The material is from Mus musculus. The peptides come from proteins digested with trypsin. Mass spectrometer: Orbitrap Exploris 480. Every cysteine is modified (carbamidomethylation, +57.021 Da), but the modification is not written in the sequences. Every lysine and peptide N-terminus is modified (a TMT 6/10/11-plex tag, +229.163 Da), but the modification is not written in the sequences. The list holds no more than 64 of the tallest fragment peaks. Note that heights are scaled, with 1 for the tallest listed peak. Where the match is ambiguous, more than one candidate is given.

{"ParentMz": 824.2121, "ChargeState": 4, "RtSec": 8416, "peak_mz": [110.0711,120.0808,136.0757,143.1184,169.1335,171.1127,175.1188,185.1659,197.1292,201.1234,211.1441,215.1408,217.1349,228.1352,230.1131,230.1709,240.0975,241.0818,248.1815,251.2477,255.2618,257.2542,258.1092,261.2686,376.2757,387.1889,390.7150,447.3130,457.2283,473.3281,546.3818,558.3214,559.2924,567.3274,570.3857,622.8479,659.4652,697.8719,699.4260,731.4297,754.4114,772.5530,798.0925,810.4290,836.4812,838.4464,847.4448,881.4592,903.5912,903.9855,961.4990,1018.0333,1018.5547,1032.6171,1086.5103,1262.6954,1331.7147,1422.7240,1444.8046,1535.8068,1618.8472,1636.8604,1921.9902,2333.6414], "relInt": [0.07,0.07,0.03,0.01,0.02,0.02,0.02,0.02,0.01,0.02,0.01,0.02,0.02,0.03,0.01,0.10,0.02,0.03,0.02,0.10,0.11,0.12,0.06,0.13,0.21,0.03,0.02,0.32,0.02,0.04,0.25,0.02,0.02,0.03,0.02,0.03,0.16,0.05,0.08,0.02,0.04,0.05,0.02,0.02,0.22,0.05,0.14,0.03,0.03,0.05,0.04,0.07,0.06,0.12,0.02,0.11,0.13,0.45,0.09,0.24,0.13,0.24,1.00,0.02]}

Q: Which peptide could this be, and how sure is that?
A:
* LQVEHPVTECITGLDLVQEMILVAK (99%)

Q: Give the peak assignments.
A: 376.28 -> y1, 447.31 -> y2, 546.38 -> y3, 659.47 -> y4, 772.55 -> y5, 903.59 -> y6, 570.39 -> b3, 699.43 -> b4, 836.48 -> b5, 567.33 -> b8^2, 1262.70 -> b9, 1422.72 -> b10, 1535.81 -> b11, 1636.86 -> b12, 847.44 -> b13^2, 903.99 -> b14^2, 1921.99 -> b15, 961.50 -> b15^2, 1018.03 -> b16^2, 558.32 -> b8-H2O^2, 622.85 -> b9-H2O^2, 1618.85 -> b12-H2O, 838.45 -> b13-H2O^2, 143.12 -> GL-CO internal, 169.13 -> PV-CO internal, 171.11 -> GL internal, 197.13 -> PV internal, 201.12 -> VT internal, 215.14 -> IT internal, 228.14 -> QV internal, 230.11 -> QE-CO internal, 240.10 -> QE-H2O internal, 258.11 -> QE internal, 387.19 -> TGLD internal, 110.07 -> H immonium, 230.17 -> tag ion

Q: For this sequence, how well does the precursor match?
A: Theoretical m/z = 824.2118, thus error = +0.4 ppm.